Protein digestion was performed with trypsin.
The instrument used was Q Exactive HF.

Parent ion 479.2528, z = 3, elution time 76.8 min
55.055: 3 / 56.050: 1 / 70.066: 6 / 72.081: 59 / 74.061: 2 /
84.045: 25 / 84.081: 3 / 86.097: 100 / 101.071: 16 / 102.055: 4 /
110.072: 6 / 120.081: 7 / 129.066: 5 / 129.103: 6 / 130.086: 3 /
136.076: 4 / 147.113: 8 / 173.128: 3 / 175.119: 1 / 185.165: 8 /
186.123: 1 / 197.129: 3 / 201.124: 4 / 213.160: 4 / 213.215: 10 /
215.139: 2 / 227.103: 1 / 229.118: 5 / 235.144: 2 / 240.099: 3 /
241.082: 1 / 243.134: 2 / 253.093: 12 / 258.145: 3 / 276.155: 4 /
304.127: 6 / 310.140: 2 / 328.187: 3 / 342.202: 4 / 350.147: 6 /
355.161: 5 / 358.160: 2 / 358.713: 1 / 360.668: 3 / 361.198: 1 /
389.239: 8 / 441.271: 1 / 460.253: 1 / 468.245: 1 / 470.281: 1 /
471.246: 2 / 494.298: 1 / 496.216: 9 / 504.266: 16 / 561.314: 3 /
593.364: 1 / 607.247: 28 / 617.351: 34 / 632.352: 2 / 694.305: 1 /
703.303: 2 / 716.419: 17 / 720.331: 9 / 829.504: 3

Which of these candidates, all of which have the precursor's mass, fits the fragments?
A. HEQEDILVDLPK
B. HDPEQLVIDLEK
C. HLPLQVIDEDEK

B
Matched ions (b and y): 2 for A, 16 for B and 3 for C.

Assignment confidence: 99%
Ion assignments: y1 +K = 147.113, y1(2+) = 74.061, y2 +E = 276.155, y3 +L = 389.239, y4 +D = 504.266, y5 +I = 617.351, y6 +V = 716.419, y6(2+) = 358.713, y7 +L = 829.504, b2 +HD = 253.093, b3 +P = 350.147, b4(2+) +E = 240.099, b5 +Q = 607.247, b5(2+) = 304.127, b6 +L = 720.331, b6(2+) = 360.668, y1-H2O = 129.103, y1-NH3 = 130.086, y2-H2O = 258.145, y8-H2O(2+) = 470.281, b6-NH3 = 703.303, internal LV-CO = 185.165, internal ID-CO = 201.124, internal LV = 213.160, internal LE-CO = 215.139, internal PE = 227.103, internal ID = 229.118, internal LE = 243.134, internal VID = 328.187, internal IDL = 342.202, internal PEQ = 355.161, internal DLE = 358.160, internal LVID = 441.271, internal PEQL = 468.245, internal IDLE = 471.246, imm. P = 70.066, imm. V = 72.081, imm. E-H2O = 84.045, imm. K-NH3 = 84.081, imm. L/I = 86.097, imm. Q = 101.071, imm. E = 102.055, imm. H = 110.072